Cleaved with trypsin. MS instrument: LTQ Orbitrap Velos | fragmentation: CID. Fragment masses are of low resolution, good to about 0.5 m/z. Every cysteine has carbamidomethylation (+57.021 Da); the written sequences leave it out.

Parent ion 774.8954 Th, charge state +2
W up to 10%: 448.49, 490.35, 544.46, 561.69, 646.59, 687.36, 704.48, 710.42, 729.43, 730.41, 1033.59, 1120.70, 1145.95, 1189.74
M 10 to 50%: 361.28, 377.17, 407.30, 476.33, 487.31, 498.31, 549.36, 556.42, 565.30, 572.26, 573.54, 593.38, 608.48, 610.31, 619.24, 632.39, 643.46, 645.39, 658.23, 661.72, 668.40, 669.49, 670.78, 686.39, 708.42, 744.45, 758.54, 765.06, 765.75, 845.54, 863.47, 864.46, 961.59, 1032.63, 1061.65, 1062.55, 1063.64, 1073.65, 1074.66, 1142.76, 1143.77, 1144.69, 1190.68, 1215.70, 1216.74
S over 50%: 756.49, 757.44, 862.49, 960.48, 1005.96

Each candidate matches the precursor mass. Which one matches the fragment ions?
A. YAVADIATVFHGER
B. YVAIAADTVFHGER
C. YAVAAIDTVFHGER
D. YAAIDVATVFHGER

Pick C, YAVAAIDTVFHGER. The b and y ion matches total 11 for A, 11 for B, 14 for C and 9 for D.

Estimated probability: 99%
Fragment annotation: y3 (361.28); y4 (498.31); y5 (645.39); y6 (744.45); y7 (845.54); y8 (960.48); y9 (1073.65); y10 (1144.69); y11 (1215.70); y11(2+) (608.48); y12(2+) (658.23); b5 (476.33); b7 (704.48); b7-H2O (686.39); a5 (448.49); y5 M+1 (646.59); b7-H2O M+1 (687.36); y8 M+1 (961.59); y9 M+1 (1074.66); y11 M+1 (1216.74)